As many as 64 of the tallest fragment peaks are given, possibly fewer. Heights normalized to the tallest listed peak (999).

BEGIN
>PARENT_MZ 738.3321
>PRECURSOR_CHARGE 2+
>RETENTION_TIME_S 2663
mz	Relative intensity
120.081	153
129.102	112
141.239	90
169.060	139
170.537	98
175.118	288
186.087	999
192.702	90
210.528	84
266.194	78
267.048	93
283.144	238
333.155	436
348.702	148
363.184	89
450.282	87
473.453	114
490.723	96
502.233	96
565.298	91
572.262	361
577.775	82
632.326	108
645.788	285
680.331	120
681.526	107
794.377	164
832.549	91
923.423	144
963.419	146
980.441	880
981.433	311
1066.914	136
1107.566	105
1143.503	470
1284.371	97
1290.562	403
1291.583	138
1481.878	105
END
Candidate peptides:
1) GQFYGENDDFKR: 99%
Modified residues: none | Theoretical neutral mass: 1474.6477 Da | Share of listed intensity explained: 66% | Backbone bonds with an ion: 8 of 11 | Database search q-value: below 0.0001 | Neutral mass: 1474.650 Da | Order not shown by the fragments: G1-Q2, F10-K11
Fragment ions: 175.118 -> y1+ | 450.282 -> y3+ | 680.331 -> y5+ | 794.377 -> y6+ | 923.423 -> y7+ | 980.441 -> y8+ | 490.723 -> y8++ | 1143.503 -> y9+ | 572.262 -> y9++ | 1290.562 -> y10+ | 645.788 -> y10++ | 186.087 -> b2+ | 333.155 -> b3+ | 963.419 -> y8-NH3+ | 169.060 -> b2-NH3+ | 120.081 -> Imm-F

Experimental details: The material is from Marchantia polymorpha. Conditions of this sample: run type: fraction series; material: thallus with rhizoids; pooled conditions: Tak-1, Tak-2, Mpfer-1, Mpmri-1; extract: strong cation exchange fractionation; fraction: SCX fraction 8. Protease: trypsin. MS instrument: Q Exactive Plus | fragmentation: HCD.